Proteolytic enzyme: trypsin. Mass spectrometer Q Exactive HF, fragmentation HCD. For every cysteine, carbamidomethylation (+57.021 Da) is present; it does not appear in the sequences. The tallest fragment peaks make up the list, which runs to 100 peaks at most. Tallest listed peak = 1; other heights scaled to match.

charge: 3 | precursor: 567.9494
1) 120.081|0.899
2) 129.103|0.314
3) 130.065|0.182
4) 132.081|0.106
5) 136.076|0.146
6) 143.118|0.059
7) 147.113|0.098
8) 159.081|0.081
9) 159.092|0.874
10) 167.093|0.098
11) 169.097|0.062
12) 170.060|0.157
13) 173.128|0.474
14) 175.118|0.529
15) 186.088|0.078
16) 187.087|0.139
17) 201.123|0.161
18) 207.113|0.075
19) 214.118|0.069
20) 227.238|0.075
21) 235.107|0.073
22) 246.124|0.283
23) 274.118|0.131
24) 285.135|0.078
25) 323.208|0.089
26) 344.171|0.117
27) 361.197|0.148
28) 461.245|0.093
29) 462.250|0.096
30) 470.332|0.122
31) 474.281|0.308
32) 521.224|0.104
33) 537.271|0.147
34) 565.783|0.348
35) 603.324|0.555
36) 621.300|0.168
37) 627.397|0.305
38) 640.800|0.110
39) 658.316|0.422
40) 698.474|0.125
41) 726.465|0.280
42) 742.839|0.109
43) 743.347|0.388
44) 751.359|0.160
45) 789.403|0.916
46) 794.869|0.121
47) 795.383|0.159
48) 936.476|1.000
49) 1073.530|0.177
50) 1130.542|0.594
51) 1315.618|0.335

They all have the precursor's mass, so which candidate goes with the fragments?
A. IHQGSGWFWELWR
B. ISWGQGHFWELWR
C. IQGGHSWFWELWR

The peptide is ISWGQGHFWELWR (B).

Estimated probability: 0.99
Fragment matches: F immonium (120.081) | W immonium (159.092) | a2 (173.128) | y1 (175.118) | GQ internal (186.088) | b2 (201.123) | SW-CO internal (246.124) | SW internal (274.118) | HF internal (285.135) | y2-NH3 (344.171) | y2 (361.197) | y3 (474.281) | y7^2 (537.271) | y8^2 (565.783) | y4 (603.324) | y9-NH3^2 (621.300) | y10^2 (658.316) | y11-NH3^2 (742.839) | y11^2 (751.359) | y5 (789.403) | y12^2 (794.869) | y6 (936.476) | y7 (1073.530) | y8 (1130.542) | y10 (1315.618)